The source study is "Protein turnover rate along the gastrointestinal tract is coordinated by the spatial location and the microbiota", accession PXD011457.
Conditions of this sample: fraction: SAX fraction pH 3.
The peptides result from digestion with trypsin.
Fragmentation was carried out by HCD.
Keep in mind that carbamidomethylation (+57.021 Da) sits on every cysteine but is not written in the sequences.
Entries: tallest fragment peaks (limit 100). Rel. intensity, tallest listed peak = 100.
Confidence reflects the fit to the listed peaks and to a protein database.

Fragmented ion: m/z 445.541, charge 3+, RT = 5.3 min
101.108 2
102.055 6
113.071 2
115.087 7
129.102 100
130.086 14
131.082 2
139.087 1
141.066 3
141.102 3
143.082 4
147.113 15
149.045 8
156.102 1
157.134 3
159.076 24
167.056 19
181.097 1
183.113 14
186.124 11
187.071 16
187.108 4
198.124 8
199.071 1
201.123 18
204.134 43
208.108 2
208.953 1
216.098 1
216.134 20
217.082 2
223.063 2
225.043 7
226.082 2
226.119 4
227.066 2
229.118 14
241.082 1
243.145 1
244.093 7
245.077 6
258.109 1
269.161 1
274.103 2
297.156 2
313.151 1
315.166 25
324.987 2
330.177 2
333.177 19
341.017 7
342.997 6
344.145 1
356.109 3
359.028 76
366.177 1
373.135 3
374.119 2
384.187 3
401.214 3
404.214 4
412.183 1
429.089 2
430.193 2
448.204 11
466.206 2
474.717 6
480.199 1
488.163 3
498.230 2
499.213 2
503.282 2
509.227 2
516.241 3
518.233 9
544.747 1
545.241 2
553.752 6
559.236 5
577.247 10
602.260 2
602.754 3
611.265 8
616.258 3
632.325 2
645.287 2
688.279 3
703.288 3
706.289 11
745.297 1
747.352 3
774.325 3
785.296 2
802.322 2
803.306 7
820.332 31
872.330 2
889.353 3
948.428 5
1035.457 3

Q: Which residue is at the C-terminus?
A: Residue: lysine (K).

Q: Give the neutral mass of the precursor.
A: It comes to 1333.601 Da, via (m/z − 1.00728) × 3.

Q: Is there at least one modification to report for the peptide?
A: No modification to report.

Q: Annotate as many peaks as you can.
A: 101.108: imm K | 102.055: imm E | 129.102: y(1)-H2O+ | 130.086: y(1)-NH3+ | 147.113: y(1)+ | 186.124: y(2)-H2O+ | 187.108: y(2)-NH3+ | 201.123: a(2)+ | 204.134: y(2)+ | 229.118: b(2)+ | 274.103: DAS internal | 315.166: b(6)++ | 330.177: SKN internal | 333.177: y(3)+ | 356.109: EED-H2O internal | 373.135: NEE internal | 374.119: EED internal | 401.214: ASKN internal | 430.193: y(4)-H2O+ | 448.204: y(4)+ | 466.206: y(8)-NH3++ | 474.717: y(8)++ | 488.163: NEED internal | 509.227: y(9)-H2O++ | 518.233: y(9)++ | 544.747: y(10)-H2O++ | 545.241: y(10)-NH3++ | 553.752: y(10)++ | 559.236: y(5)-H2O+ | 577.247: y(5)+ | 602.260: y(11)-H2O++ | 602.754: y(11)-NH3++ | 611.265: y(11)++ | 688.279: y(6)-H2O+ | 706.289: y(6)+ | 802.322: y(7)-H2O+ | 803.306: y(7)-NH3+ | 820.332: y(7)+ | 948.428: y(8)+ | 1035.457: y(9)+

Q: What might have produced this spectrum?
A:
1. IDASKNEEDEGK, 99%